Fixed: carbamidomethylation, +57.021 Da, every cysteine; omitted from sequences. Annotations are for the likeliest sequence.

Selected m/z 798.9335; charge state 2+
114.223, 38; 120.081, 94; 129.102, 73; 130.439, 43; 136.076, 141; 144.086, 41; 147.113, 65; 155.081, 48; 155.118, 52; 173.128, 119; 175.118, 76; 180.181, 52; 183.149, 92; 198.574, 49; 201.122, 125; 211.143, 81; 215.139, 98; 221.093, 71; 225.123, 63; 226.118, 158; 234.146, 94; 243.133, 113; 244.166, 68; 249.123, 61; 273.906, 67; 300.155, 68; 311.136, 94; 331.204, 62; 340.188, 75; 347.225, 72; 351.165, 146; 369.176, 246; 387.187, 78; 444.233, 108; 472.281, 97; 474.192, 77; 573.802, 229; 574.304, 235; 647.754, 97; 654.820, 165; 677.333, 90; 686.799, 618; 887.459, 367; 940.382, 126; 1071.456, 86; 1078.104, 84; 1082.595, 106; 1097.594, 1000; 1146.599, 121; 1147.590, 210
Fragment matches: 175.118 y1 | 215.139 a2 | 225.123 b2-H2O | 243.133 b2 | 300.155 b3 | 369.176 b4-H2O | 387.187 b4 | 444.233 y8(2+) | 887.459 y8 | 1097.594 y10
ID: ELGSLPLPLSASEQR
Match probability: 99%
Mods: none | Theoretical neutral mass: 1595.8519 Da | Precursor error: +0.4 ppm | Intensity explained: 33% | Observed mass: 1595.852 Da

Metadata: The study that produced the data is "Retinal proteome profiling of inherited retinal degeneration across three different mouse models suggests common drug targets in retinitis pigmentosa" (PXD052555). The sample analysed here came from Mus musculus. Conditions of this sample: material: retina; genotype: wild type; health: healthy; time: postnatal day 38; setting: dark rearing to postnatal day 28, then cyclic light rearing for 9 days; sex: female. The proteins underwent trypsin digestion. Instrument = Q Exactive; fragmentation = HCD.